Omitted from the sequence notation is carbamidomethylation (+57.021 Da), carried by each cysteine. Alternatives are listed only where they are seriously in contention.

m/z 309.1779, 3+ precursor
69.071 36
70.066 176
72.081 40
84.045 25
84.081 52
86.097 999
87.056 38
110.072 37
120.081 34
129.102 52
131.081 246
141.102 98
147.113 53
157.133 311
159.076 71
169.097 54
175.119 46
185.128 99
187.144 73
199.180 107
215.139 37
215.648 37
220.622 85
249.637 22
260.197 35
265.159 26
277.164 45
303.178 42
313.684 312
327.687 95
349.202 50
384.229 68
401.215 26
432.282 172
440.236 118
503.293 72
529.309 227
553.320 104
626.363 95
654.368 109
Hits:
* SALTLHQR	99%
Modified residues: none
Monoisotopic mass: 924.5141 Da
Intensity explained: 59%
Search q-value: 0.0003
Measured neutral mass: 924.512 Da
Residues the ladder does not order: S1-A2
Assignments:
69.071 36 unassigned
70.066 176 unassigned
72.081 40 unassigned
84.045 25 Q-NH3 immonium
84.081 52 unassigned
86.097 999 L/I immonium
87.056 38 unassigned
110.072 37 H immonium
120.081 34 unassigned
129.102 52 unassigned
131.081 246 a2
141.102 98 unassigned
147.113 53 unassigned
157.133 311 int(AL-CO)
159.076 71 b2
169.097 54 unassigned
175.119 46 y1
185.128 99 int(AL)
187.144 73 int(LT-CO)
199.180 107 unassigned
215.139 37 int(LT)
215.648 37 unassigned
220.622 85 y3²⁺
249.637 22 unassigned
260.197 35 unassigned
265.159 26 unassigned
277.164 45 y4²⁺
303.178 42 y2
313.684 312 unassigned
327.687 95 y5²⁺
349.202 50 unassigned
384.229 68 y6²⁺
401.215 26 unassigned
432.282 172 unassigned
440.236 118 y3
503.293 72 unassigned
529.309 227 unassigned
553.320 104 y4
626.363 95 unassigned
654.368 109 y5

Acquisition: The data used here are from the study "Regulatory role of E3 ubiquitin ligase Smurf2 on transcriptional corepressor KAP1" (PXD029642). The sample was obtained from Homo sapiens. Recorded for this sample: strain: HEK293T; material: cells; genotype: FLAG-KAP1 overexpression. Enzyme used for proteolysis: trypsin. Spectra were recorded on Q Exactive using HCD fragmentation.